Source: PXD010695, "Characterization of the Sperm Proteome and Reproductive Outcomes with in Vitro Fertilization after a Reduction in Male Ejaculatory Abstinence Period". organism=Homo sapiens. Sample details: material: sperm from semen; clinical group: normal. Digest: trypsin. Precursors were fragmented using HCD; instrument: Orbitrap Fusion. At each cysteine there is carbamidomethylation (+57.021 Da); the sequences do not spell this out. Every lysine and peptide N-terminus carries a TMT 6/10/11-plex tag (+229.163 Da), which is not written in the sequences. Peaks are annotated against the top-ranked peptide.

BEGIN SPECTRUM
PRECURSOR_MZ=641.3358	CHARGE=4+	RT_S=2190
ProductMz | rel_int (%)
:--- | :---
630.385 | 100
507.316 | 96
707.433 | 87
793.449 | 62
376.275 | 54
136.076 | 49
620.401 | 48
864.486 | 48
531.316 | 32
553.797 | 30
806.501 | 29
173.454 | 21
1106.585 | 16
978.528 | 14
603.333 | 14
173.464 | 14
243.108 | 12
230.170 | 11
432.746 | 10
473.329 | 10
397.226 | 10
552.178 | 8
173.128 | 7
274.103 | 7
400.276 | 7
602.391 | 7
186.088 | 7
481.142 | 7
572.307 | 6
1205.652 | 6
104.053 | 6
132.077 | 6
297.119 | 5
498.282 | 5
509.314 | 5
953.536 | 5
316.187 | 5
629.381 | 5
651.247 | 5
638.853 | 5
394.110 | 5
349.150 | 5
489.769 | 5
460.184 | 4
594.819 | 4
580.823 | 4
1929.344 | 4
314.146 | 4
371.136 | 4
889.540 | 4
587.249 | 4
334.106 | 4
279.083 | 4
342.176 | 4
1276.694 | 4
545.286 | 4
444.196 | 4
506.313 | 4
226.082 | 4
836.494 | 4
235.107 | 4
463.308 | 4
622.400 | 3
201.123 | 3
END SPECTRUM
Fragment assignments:
376.275	y1+
507.316	y2+
620.401	y3+
707.433	y4+
806.501	y5+
953.536	y6+
400.276	b2+
531.316	b3+
630.385	b4+
793.449	b5+
864.486	b6+
978.528	b7+
1106.585	b8+
1205.652	b9+
1276.694	b10+
602.391	y3-H2O+
889.540	y6-CH4SO+
836.494	a6+
173.128	internal SL-CO
186.088	internal AN
201.123	internal SL
235.107	internal YA
243.108	internal NQ
274.103	internal ASD
279.083	internal MM(+15.99)
314.146	internal ANQ
334.106	internal SDM
342.176	internal NQV
349.150	internal YAN
394.110	internal DMM(+15.99)
481.142	internal SDMM(+15.99)
104.053	Imm-M
136.076	Imm-Y
230.170	whole tag
Leading candidate: GLMVYANQVASDMM(+15.99)VSLMK (high) or GLMVYANQVASDM(+15.99)MVSLMK (very low)
Mods: oxidation on M14; Precursor mass error: +0.4 ppm; Share of listed intensity explained: 78%; Bonds covered: 15 of 18; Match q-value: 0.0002; Source protein: A-kinase anchor protein 4 (AKAP4, Q5JQC9); Protein's organism: Homo sapiens; Precursor neutral mass: 2561.314 Da